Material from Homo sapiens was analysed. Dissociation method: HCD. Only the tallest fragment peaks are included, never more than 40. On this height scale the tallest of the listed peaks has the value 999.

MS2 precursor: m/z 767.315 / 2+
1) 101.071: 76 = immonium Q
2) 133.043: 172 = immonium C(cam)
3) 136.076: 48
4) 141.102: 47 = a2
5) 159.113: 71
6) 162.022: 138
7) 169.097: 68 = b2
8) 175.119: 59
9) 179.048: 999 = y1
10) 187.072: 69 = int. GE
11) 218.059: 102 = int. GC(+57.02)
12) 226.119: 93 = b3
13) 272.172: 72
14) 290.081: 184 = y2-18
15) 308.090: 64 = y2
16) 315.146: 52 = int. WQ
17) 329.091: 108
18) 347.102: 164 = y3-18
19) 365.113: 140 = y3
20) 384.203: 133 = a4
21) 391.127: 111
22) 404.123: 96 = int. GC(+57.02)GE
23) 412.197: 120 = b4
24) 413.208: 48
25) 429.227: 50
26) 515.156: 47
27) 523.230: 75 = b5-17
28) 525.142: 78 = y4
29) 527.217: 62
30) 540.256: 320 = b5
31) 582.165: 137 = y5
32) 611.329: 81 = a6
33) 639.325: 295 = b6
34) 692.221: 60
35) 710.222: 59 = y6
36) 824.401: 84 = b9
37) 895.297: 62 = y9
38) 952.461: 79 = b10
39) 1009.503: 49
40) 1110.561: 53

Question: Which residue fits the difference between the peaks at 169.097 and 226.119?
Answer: The residue mass of glycine (G) is 57.021, which matches the gap of 57.022.

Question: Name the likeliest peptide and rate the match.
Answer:
1. PAGWQVGGAQGC(+57.02)GEC(+57.02)	0.99

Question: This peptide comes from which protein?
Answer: IgGFc-binding protein (FCGBP, Q9Y6R7), residues 2229 to 2243.